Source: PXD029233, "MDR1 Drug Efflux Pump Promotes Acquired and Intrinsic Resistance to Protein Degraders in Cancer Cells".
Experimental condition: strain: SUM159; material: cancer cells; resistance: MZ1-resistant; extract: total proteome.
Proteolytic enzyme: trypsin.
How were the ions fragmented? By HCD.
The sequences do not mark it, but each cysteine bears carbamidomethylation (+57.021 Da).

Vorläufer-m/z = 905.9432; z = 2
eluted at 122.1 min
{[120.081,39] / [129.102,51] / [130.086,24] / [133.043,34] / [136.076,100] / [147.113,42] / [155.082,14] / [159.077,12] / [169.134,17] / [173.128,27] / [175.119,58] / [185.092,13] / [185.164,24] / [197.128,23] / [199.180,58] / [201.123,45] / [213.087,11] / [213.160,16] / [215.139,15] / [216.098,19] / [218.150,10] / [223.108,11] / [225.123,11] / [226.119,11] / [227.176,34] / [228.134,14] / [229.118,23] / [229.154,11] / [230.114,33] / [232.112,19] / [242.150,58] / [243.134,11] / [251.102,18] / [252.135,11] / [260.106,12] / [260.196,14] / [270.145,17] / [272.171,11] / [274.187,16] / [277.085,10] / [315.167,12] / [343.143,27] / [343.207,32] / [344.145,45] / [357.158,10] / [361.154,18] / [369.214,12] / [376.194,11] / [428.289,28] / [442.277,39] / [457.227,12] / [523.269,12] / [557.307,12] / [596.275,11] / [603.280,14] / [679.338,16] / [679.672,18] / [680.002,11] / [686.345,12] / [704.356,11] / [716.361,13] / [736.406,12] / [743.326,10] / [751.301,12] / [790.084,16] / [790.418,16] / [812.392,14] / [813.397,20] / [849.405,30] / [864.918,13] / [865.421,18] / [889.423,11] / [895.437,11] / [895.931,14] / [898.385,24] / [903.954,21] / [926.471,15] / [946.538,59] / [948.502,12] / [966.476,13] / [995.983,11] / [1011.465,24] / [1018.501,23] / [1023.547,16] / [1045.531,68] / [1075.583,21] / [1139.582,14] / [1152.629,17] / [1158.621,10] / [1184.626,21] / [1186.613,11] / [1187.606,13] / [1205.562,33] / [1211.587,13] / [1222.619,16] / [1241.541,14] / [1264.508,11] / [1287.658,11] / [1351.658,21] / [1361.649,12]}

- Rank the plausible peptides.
  VTCVEM[Oxidation]EPLAEYVVR [99%]

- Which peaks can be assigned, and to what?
  136.076	immonium Y
946.538	y8
175.119	y1
201.123	b2
133.043	immonium C(cam)
343.143	b3-18
173.128	a2
1075.583	y9
1351.658	y11
361.154	b3
274.187	y2
1222.619	y10
736.406	y6
1287.658	y11-64
1158.621	y10-64

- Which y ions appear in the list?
  y1, y2, y6, y8, y9, y10 and y11.